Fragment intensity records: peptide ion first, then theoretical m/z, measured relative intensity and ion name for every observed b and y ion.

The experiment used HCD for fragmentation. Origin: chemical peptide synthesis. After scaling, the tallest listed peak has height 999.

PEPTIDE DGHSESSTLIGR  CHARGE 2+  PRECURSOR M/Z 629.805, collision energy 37
#1 175.119(120) y1
#2 232.140(130) y2
#3 310.115(420) b3
#4 345.224(70) y3
#5 397.147(120) b4
#6 458.309(50) y4
#7 526.189(40) b5
#8 543.781(140) y10^2
#9 559.356(70) y5
#10 572.291(20) y11^2
#11 613.221(20) b6
#12 646.388(130) y6
#13 733.420(420) y7
#14 801.301(10) b8
#15 862.463(390) y8
#16 949.495(999) y9
#17 1086.554(10) y10

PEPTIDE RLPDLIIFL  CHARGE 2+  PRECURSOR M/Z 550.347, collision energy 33
#1 132.102(160) y1
#2 270.192(30) b2
#3 279.170(999) y2
#4 298.182(20) b5^2
#5 354.724(50) b6^2
#6 392.254(20) y3
#7 411.266(20) b7^2
#8 482.272(260) b4
#9 595.356(509) b5
#10 708.440(949) b6
#11 821.524(649) b7
#12 968.593(90) b8

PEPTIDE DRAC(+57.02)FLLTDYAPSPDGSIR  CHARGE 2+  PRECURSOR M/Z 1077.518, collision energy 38
#1 175.119(320) y1
#2 272.135(80) b2
#3 343.172(80) b3
#4 432.257(999) y4
#5 644.336(100) y6
#6 650.271(40) b5
#7 828.421(200) y8
#8 876.440(60) b7
#9 899.458(60) y9
#10 977.487(150) b8
#11 1020.004(170) y18^2
#12 1062.521(559) y10
#13 1092.514(579) b9
#14 1177.548(80) y11
#15 1255.578(60) b10
#16 1278.596(140) y12
#17 1326.615(150) b11
#18 1391.680(110) y13
#19 1504.764(80) y14
#20 1510.699(50) b13
#21 1607.752(40) b14
#22 1722.779(190) b15

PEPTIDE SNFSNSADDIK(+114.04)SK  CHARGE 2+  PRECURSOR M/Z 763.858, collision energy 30
#1 147.113(60) y1
#2 202.082(999) b2
#3 234.145(250) y2
#4 349.151(350) b3
#5 436.183(110) b4
#6 476.283(410) y3
#7 546.270(30) y9^2
#8 550.226(40) b5
#9 589.367(220) y4
#10 589.786(60) y10^2
#11 637.258(50) b6
#12 663.320(150) y11^2
#13 704.394(190) y5
#14 819.421(390) y6
#15 890.458(450) y7
#16 977.490(569) y8
#17 1051.433(30) b10
#18 1091.533(470) y9
#19 1178.565(639) y10
#20 1293.571(20) b11
#21 1325.633(110) y11

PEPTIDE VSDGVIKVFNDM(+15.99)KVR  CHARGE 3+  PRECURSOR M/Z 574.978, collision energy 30
#1 175.119(80) y1
#2 187.108(250) b2
#3 274.187(30) y2
#4 275.163(50) y4^2
#5 302.135(30) b3
#6 332.676(10) y5^2
#7 359.156(170) b4
#8 389.697(10) y6^2
#9 402.282(30) y3
#10 458.225(30) b5
#11 463.232(30) y7^2
#12 512.766(40) y8^2
#13 549.318(60) y4
#14 571.309(10) b6
#15 576.813(220) y9^2
#16 633.355(320) y10^2
#17 664.345(40) y5
#18 682.890(60) y11^2
#19 699.404(50) b7
#20 711.400(350) y12^2
#21 768.914(629) y13^2
#22 778.388(60) y6
#23 812.430(999) y14^2
#24 925.456(160) y7
#25 1024.524(140) y8
#26 1152.619(70) y9
#27 1265.703(30) y10